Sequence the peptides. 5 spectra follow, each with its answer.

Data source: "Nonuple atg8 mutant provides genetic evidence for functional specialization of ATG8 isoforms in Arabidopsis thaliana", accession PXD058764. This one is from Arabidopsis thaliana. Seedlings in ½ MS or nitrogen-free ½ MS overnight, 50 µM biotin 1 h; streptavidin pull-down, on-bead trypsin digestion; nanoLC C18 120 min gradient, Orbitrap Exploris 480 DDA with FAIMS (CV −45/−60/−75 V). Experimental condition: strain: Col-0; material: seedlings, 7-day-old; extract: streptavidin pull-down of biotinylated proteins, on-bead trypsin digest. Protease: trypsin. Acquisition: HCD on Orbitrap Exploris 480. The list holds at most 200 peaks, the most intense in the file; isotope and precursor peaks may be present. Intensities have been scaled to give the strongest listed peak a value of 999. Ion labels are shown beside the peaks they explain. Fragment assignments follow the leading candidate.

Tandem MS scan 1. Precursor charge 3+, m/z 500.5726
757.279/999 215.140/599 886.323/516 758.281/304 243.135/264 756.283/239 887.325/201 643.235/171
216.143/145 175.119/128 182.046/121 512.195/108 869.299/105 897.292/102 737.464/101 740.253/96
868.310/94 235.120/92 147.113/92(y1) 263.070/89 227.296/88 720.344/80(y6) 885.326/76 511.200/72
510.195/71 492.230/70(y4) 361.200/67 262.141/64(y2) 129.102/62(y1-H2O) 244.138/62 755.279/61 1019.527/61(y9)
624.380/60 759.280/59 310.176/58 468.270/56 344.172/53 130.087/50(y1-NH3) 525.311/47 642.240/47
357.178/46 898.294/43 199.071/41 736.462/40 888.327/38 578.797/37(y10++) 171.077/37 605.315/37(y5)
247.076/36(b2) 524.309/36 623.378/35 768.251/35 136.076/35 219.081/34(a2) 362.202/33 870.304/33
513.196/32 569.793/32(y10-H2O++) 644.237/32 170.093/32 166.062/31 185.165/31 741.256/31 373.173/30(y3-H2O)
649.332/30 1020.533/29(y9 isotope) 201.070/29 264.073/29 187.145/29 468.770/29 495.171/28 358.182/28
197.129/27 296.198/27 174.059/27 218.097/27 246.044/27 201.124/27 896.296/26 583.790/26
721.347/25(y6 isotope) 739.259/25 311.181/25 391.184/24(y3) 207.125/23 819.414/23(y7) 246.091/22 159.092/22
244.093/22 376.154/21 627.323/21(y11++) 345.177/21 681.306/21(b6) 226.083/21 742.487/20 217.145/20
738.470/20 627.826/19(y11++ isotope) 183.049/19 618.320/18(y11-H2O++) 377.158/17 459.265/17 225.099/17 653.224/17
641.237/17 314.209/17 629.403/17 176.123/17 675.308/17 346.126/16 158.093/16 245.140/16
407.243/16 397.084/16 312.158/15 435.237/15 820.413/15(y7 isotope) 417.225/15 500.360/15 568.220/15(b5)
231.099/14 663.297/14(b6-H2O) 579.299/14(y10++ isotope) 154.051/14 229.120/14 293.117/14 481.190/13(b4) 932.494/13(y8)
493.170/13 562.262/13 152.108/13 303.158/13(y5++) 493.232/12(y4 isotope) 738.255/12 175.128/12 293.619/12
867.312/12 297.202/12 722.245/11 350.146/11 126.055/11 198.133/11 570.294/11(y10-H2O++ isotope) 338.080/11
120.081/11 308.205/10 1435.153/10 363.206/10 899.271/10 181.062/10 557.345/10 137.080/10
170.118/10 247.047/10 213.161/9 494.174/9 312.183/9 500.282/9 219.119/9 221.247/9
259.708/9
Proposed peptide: MDPHSLVDLTEDK
Reliability: 90%
Chemical formula: C63H102N16O24S
Measured neutral mass: 1498.696 Da
Stretches of unproven order: M1-D2

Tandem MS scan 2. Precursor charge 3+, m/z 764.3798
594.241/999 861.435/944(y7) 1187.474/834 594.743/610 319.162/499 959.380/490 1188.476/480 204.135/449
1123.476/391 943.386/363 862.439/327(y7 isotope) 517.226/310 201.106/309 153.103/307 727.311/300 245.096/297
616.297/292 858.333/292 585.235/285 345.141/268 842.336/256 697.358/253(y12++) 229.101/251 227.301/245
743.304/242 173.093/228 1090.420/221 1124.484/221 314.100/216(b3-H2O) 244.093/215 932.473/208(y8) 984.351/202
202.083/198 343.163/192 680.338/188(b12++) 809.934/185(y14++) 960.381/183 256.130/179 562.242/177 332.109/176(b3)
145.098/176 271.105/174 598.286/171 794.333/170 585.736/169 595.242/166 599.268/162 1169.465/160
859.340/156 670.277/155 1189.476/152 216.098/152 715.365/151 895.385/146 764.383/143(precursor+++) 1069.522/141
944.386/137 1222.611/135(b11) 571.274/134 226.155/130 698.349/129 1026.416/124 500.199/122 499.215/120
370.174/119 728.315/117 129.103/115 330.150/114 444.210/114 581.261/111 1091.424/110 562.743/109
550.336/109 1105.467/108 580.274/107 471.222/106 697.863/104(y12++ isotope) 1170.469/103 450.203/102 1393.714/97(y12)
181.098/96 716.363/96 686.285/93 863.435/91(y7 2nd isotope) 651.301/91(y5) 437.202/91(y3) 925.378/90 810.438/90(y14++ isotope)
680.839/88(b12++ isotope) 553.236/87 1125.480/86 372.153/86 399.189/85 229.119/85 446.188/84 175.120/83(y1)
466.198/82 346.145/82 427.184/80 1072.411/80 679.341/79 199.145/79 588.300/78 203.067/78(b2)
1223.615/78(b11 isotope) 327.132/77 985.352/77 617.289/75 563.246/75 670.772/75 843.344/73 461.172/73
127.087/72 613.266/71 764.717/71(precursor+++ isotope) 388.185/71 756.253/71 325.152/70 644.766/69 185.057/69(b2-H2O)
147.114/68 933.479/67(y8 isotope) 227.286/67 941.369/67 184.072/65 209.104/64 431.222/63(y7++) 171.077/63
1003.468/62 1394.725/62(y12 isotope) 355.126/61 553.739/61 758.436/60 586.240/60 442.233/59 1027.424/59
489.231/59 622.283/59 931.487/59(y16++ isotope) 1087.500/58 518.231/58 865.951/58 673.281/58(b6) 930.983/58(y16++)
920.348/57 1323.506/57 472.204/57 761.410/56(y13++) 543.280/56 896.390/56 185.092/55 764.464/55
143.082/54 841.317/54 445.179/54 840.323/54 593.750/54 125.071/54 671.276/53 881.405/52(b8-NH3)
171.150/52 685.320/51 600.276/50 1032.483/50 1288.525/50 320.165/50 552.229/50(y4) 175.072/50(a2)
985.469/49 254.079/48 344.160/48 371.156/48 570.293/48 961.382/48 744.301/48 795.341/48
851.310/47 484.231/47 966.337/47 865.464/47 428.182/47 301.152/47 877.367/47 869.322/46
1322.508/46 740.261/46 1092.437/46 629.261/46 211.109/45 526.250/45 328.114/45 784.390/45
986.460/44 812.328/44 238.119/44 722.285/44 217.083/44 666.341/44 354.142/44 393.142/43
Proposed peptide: DSEVNQPKPVQHAPLVDC[Methylthio]IR
Reliability: 99%
Chemical formula: C97H159N29O31S2
Measured neutral mass: 2290.118 Da
Stretches of unproven order: D1-S2, N5-Q6, P9-Q11, P14-L15, C18-I19

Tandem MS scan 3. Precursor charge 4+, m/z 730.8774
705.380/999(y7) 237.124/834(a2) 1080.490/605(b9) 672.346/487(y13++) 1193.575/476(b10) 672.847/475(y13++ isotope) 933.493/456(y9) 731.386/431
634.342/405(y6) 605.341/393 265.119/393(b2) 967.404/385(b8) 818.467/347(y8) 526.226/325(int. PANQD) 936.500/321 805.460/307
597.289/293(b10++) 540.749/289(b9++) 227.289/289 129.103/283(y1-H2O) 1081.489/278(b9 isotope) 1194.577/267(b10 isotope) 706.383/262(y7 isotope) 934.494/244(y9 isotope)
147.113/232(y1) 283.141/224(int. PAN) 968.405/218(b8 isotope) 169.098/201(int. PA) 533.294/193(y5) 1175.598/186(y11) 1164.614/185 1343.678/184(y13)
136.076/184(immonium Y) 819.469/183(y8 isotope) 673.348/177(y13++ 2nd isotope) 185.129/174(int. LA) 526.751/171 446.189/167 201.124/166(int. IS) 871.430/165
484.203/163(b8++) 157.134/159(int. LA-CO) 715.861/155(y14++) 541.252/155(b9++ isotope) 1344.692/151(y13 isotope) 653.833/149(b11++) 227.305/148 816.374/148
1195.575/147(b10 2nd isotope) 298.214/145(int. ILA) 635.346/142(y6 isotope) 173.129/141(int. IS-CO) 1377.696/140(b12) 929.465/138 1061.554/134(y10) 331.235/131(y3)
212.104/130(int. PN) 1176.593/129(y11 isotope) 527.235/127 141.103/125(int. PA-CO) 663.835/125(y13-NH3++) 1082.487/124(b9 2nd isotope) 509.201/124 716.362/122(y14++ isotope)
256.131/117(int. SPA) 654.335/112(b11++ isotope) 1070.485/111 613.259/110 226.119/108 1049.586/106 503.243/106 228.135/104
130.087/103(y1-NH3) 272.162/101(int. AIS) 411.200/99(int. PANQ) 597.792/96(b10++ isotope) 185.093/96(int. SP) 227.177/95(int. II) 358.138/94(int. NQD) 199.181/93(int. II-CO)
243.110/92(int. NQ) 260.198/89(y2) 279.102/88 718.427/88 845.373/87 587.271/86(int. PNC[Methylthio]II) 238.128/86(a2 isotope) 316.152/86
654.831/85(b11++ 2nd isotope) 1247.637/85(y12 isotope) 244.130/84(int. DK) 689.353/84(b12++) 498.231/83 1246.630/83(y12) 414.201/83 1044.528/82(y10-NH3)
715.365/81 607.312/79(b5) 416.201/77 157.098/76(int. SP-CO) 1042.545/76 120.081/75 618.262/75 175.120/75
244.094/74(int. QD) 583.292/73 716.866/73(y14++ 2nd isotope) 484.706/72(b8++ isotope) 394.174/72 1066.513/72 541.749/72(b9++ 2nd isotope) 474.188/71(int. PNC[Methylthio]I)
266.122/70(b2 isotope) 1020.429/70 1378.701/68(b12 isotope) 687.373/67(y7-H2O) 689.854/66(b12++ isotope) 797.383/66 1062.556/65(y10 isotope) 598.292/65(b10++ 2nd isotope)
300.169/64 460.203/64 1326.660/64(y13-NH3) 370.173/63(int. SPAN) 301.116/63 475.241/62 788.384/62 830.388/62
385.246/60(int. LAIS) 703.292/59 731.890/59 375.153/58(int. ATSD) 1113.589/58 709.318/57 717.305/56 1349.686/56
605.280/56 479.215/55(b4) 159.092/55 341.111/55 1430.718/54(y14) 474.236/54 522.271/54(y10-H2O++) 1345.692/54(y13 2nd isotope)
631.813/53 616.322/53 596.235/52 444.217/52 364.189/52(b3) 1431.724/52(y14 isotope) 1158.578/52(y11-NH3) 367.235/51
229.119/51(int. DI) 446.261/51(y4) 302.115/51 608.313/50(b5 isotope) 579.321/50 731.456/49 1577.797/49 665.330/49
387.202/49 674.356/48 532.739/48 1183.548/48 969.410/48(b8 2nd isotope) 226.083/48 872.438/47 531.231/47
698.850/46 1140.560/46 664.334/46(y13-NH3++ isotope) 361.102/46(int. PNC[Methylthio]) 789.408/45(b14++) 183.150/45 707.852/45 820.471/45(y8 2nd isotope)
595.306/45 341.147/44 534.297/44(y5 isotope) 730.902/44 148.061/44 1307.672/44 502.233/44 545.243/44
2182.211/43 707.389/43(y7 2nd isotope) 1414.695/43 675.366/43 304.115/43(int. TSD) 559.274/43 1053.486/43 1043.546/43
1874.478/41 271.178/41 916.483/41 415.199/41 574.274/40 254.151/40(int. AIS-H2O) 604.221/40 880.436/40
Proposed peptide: TYVDKPNC[Methylthio]IILAISPANQDIATSDAIK
Reliability: 99%
Chemical formula: C127H210N32O42S2
Measured neutral mass: 2919.480 Da
Stretches of unproven order: T1-Y2, P6-C8

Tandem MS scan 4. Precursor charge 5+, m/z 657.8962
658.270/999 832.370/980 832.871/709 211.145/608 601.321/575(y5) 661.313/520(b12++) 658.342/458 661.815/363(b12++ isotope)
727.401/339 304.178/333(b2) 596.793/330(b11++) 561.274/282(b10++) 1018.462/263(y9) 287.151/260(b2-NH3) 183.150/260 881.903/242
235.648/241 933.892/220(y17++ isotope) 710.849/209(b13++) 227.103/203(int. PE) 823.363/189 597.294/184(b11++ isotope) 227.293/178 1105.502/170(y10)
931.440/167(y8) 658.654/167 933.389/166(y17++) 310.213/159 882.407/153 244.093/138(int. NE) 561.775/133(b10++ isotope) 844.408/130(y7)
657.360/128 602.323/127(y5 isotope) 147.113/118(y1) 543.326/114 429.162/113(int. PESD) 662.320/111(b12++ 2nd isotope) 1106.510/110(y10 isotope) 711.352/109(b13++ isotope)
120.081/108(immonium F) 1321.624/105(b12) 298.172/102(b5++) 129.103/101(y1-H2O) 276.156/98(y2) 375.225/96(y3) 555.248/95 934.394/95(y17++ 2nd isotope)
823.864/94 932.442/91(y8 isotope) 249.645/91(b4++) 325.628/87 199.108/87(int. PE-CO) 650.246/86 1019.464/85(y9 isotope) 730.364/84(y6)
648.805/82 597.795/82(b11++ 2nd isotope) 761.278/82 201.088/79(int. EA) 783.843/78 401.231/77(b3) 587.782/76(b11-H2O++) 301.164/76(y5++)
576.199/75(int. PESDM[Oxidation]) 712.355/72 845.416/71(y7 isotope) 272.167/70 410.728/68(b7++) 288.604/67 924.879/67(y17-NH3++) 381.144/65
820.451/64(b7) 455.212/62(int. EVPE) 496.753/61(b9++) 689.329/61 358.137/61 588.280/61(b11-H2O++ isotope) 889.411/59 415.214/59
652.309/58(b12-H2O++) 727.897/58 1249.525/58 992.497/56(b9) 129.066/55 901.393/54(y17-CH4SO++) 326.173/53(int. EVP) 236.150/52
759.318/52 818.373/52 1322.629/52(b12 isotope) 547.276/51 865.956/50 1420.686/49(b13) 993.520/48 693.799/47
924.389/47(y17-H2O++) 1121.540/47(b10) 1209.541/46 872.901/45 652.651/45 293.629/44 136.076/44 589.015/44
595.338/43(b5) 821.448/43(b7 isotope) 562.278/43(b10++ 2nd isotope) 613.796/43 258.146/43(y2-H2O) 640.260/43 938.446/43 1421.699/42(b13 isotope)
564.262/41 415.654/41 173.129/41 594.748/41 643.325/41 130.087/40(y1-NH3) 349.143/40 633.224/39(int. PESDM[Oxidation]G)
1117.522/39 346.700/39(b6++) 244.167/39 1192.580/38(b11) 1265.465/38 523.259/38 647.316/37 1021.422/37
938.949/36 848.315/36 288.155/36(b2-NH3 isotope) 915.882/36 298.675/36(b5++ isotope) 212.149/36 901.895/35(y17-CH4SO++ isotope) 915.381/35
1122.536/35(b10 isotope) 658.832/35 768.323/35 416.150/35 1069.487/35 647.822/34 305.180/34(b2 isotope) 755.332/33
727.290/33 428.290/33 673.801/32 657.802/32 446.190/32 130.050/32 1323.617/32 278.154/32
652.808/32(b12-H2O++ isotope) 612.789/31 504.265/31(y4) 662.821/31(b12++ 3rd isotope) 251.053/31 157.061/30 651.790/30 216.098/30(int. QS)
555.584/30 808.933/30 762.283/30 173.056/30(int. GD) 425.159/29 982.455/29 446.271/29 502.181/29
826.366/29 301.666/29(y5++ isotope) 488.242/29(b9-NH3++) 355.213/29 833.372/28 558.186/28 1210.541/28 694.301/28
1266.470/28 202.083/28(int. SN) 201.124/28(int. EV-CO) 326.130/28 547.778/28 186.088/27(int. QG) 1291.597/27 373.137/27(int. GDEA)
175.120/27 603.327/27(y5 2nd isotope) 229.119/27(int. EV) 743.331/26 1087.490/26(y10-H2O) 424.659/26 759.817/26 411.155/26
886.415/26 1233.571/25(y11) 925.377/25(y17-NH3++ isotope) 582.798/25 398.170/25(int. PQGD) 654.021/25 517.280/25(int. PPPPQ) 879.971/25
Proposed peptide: FRPPPPQGDEAEVPESDM[Oxidation]GQSSSNEPEVEK
Reliability: 99%
Chemical formula: C137H209N37O55S
Measured neutral mass: 3284.445 Da
Stretches of unproven order: F1-R2, G8-D9, P14-G19

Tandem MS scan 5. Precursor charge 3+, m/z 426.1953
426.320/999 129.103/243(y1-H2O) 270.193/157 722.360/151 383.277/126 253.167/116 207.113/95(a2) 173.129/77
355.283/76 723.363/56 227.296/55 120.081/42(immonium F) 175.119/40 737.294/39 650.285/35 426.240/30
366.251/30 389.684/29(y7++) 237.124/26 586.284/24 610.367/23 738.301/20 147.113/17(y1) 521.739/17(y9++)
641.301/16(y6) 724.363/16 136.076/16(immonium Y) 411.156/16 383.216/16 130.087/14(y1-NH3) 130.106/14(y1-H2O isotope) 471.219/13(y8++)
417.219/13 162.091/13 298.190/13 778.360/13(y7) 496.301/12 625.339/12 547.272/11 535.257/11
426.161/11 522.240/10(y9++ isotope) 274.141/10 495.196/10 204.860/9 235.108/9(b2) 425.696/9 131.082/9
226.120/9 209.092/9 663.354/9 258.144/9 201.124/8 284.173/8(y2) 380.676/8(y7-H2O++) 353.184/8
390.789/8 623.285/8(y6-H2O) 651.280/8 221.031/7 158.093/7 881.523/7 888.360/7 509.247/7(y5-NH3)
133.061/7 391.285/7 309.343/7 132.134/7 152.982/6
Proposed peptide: SFTYHDGANHK
Reliability: 99%
Chemical formula: C56H77N17O18
Measured neutral mass: 1275.564 Da
Stretches of unproven order: S1-F2, D6-N9